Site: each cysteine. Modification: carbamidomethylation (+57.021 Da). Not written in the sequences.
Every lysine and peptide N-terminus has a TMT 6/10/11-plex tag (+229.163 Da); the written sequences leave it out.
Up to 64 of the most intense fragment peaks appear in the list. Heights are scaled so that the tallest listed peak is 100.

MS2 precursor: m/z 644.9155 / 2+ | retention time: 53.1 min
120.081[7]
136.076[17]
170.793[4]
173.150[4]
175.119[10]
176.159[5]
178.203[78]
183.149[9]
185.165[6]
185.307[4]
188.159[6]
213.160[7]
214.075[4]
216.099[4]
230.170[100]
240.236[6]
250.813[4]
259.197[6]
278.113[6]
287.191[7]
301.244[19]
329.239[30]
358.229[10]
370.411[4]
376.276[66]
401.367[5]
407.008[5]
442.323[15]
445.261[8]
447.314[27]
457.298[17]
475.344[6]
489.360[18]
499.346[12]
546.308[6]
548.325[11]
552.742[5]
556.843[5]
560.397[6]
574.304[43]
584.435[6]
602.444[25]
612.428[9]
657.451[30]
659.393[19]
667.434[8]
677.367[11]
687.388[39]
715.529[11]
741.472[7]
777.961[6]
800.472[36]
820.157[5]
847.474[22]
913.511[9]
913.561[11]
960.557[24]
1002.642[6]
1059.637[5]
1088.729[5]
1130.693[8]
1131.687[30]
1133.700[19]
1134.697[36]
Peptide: GASEIILK
Conf.: tentative
Other contenders: GASEILLK (tentative)
These differ only by I and L, which have the same mass.
Measured neutral mass: 1287.816 Da
Peak annotations for the first candidate: {"whole tag": 230.170, "y1": 376.276, "b4": 574.304, "b5": 687.388, "b6": 800.472, "y3": 602.444, "a5": 659.393, "y2": 489.360, "y6-H2O^2": 457.298, "y4": 715.529, "b7": 913.561, "b2": 358.229, "b3": 445.261, "b1": 287.191, "y7": 1002.642, "a4": 546.308, "y3-H2O": 584.435, "a1": 259.197}

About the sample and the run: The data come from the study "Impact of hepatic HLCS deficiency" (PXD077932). Taxonomy: Mus musculus. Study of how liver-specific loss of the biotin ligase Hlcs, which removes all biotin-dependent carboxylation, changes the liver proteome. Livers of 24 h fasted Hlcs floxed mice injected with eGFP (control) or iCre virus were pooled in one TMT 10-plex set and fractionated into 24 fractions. Experimental condition: run type: fraction series; material: liver; genotype: Hlcs floxed; time: 24 h fasted; tmt mix: eGFP-injected control and iCre-injected Hlcs liver knockout; fraction: 5. Peptides were produced with trypsin as the protease. MS2 spectra: HCD, acquired on Orbitrap Fusion Lumos.